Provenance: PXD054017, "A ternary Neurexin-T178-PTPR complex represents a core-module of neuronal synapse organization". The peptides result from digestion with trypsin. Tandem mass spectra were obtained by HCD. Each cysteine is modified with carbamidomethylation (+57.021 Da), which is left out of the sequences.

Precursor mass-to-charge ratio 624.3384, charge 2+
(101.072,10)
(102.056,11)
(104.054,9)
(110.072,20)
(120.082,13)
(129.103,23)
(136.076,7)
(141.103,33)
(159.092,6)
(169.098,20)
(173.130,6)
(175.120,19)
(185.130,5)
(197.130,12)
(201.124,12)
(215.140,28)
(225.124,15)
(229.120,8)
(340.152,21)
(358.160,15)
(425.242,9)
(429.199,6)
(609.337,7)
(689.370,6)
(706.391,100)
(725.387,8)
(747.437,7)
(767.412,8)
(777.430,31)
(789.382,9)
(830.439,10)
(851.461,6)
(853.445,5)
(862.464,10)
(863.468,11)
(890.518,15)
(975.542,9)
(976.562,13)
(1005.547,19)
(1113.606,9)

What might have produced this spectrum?
ELDLAPYGTLR, 0.99

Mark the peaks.
175.120  y1
609.337  y5
706.391  y6
777.430  y7
890.518  y8
1005.547  y9
358.160  b3
689.370  y6-17
225.124  b2-18
340.152  b3-18
102.056  a1
215.140  a2
141.103  AP-28 internal
169.098  AP internal
185.130  LA internal
201.124  LD-28 internal
229.120  LD internal
136.076  Imm-Y

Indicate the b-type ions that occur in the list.
b3.

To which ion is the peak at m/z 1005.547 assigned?
The ion y9 accounts for m/z 1005.547: the last 9 residues (DLAPYGTLR), charge 1+.